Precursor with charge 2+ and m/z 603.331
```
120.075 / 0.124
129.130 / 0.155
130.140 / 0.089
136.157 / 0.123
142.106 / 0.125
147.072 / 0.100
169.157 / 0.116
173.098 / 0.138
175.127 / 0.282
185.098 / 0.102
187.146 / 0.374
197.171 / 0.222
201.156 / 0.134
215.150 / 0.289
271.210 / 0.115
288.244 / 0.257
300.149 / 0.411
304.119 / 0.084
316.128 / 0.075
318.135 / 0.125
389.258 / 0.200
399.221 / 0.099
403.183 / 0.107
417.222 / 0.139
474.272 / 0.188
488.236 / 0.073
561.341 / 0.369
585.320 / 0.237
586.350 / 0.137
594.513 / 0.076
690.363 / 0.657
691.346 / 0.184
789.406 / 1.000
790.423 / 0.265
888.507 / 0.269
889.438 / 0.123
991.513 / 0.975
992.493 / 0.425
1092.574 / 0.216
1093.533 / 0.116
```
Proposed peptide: LTCVVESSVLR, high, 99%
Mods: none; Elemental formula: C51H92N14O17S; Theoretical neutral mass: 1204.6486 Da; Explained intensity: 39%; Bond coverage: 6 of 10; Species: Homo sapiens; Neutral mass: 1204.647 Da; Order not shown by the fragments: S7-R11
Peak identities:
187.146 → a2
300.149 → b3-H2O
399.221 → b4-H2O
403.183 → internal VESS
417.222 → b4
561.341 → y5
690.363 → y6
888.507 → y8
991.513 → y9
1092.574 → y10

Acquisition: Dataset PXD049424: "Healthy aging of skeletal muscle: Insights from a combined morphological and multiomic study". Material from Homo sapiens was analysed. Protein cleavage by trypsin. Instrument: Orbitrap Fusion Lumos (fragmentation by HCD).